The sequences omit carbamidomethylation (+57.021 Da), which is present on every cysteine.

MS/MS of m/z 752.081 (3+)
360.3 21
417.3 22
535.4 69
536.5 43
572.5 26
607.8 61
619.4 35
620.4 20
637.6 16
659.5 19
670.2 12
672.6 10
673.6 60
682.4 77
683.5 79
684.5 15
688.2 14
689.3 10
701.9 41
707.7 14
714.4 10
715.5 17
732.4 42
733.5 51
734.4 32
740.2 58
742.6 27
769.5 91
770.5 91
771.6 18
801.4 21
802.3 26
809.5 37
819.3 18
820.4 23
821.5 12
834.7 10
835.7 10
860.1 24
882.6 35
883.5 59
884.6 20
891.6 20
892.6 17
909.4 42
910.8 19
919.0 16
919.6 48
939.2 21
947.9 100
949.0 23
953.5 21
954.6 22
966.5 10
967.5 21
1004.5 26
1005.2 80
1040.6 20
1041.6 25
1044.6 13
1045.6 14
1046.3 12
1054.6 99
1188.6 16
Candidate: DVR[+6.0201]PSQELIVAMGNTTLGNVK[+6.0201]
Estimated confidence: 90%
Runners-up: none in contention
Modified residues: a heavy SILAC label on R3 and a heavy SILAC label on K21
Matched intensity: 17%
Bonds covered: 7 of 20
Protein match: Transcriptional regulator MIT1 (MIT1, P40002)
Species: Saccharomyces cerevisiae
Measured neutral mass: 2253.221 Da
Order not fixed by the main ion series: D1-I9, N14-T15, L17-K21
Fragment assignments: {"b3-17": 360.3, "b10^2": 572.5, "b11^2": 607.8, "y6": 637.6, "b12^2": 673.6, "b13^2": 701.9, "b15^2": 809.5, "b16^2": 860.1, "y9": 909.4, "y10": 1040.6, "b9": 1044.6}

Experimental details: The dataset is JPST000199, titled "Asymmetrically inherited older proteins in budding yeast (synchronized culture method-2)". The biological source of the sample is Saccharomyces cerevisiae. Sample details: run type: fraction series; material: mother cells; time: one synchronized cell cycle from virgin G1 cells; fraction: 11. Digestion enzyme: trypsin. Note that the instrument was LTQ Orbitrap. Fragments were measured at unit resolution, so match them within 0.5 m/z.